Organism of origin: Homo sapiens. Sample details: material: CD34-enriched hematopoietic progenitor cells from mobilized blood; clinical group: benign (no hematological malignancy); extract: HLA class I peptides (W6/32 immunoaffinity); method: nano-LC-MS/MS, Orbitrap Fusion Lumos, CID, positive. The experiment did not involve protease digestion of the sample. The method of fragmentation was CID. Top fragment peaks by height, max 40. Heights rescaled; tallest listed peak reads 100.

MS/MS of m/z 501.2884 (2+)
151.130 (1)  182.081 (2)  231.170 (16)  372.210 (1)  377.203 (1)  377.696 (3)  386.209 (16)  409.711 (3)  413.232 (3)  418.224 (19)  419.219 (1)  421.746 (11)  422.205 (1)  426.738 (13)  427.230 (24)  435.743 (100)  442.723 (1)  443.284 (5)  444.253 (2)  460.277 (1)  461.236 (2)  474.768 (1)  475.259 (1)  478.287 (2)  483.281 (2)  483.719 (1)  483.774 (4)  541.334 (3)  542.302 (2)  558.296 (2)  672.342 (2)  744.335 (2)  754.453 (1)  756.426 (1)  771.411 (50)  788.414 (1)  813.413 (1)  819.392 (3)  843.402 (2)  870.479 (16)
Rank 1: SRVTNNVVL
ID confidence: confident, 99%
Molecular formula: C42H76N14O14
Calculated monoisotopic mass: 1000.5665 Da
Mass error: -4.3 ppm
Explained intensity: 75%
From protein: Protein Mis18-beta (OIP5, O43482)
Protein positions: 107-115
Species: Homo sapiens
Ions assigned:
231.170 → y(2)
377.203 → b(7)-H2O 2+
377.696 → b(7)-NH3 2+
386.209 → b(7) 2+
426.738 → b(8)-H2O 2+
427.230 → b(4)-NH3
435.743 → b(8) 2+
444.253 → b(4)
558.296 → b(5)
672.342 → b(6)
771.411 → b(7)
870.479 → b(8)